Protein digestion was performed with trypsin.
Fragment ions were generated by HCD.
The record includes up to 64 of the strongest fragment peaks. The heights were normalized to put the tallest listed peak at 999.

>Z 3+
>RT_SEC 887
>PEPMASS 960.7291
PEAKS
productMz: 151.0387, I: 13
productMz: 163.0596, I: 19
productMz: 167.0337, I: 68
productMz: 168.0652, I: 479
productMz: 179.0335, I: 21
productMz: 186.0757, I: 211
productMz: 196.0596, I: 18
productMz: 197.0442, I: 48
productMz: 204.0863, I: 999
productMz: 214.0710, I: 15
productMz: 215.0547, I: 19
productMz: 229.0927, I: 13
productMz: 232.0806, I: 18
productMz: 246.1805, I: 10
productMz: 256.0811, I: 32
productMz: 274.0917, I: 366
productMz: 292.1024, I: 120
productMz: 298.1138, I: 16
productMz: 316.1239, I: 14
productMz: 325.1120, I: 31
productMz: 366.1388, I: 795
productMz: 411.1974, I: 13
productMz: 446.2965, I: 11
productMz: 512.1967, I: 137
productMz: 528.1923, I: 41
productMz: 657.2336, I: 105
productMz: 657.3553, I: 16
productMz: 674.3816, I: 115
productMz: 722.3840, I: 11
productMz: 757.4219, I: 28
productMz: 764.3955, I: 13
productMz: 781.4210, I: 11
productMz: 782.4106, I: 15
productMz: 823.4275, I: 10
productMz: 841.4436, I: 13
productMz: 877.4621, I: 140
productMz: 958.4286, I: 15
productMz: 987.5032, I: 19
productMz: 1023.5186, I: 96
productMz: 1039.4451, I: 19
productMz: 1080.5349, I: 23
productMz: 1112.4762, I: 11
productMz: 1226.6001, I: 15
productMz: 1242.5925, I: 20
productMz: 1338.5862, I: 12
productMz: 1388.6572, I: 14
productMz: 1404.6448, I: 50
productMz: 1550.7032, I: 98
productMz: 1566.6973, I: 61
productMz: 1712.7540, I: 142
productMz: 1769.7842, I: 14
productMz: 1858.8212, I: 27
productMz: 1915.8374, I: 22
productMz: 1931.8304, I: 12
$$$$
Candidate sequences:
- GGNLSVK, glycosylated (about 2206 Da of glycan, composition uncertain) - 90%
Peak identities: ox HexNAc-2H2O = 168.0652, ox HexNAc-H2O = 186.0757, ox HexNAc = 204.0863, b3 = 229.0927, y2 = 246.1805, ox NeuAc-H2O = 274.0917, ox NeuAc = 292.1024, ox HexHexNAc = 366.1388, b5-H2O = 411.1974, y4 = 446.2965, ox HexHexNAcFuc = 512.1967, ox Hex2HexNAc = 528.1923, ox HexHexNAcNeuAc = 657.2336, Y0 = 674.3816, Y1 = 877.4621, Y1+Fuc = 1023.5186, Y2 = 1080.5349, Y2+Fuc = 1226.6001, Y3 = 1242.5925, Y4 = 1404.6448, Y5 = 1566.6973